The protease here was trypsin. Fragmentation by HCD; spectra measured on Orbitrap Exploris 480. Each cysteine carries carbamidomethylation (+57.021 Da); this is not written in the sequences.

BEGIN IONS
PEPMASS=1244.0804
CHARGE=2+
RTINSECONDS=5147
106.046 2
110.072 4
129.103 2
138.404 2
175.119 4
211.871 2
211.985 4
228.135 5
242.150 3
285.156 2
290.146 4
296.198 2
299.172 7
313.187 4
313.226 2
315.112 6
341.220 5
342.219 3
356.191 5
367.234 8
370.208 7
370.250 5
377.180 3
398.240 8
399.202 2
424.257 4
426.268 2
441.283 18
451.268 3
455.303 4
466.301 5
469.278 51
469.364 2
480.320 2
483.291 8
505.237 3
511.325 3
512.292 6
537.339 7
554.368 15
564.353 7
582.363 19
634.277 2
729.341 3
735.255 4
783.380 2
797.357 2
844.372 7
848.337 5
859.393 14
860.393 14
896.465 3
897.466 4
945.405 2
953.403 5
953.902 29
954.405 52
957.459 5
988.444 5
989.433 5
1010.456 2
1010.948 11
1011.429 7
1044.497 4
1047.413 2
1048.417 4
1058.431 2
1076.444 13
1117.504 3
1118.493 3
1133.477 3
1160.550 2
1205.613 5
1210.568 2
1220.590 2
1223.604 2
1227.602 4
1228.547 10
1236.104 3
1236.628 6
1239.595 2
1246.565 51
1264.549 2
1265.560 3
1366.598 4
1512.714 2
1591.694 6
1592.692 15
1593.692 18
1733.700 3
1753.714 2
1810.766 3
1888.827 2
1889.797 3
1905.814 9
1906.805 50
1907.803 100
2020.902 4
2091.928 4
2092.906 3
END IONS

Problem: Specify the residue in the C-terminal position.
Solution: Residue: arginine (R).

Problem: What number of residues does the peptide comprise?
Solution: Its length is 23 residues.

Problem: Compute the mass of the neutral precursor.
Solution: Result 2486.146 Da; calc: (m/z − 1.00728) × 2.

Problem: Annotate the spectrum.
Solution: 175.119 y1 | 290.146 y2 | 377.180 y3 | 505.237 y4 | 634.277 y5 | 859.393 y7 | 988.444 y8 | 1264.549 y10 | 1591.694 y13 | 1905.814 y16 | 953.403 y16^2+ | 242.150 b3 | 299.172 b4 | 398.240 b5 | 469.278 b6 | 582.363 b7 | 896.465 b10 | 1223.604 b13 | 1733.700 y14-18 | 451.268 b6-18 | 564.353 b7-18 | 1205.613 b13-18 | 441.283 a6 | 554.368 a7 | 228.135 int. GVA | 315.112 int. PGC | 341.220 int. ALGV | 860.393 y7 isotope | 1265.560 y10 isotope

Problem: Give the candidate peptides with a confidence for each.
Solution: GALGVAIPGCPETFEEPQEQSN(deam)R
Match confidence: 0.98

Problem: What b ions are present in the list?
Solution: b3, b4, b5, b6, b7, b10 and b13.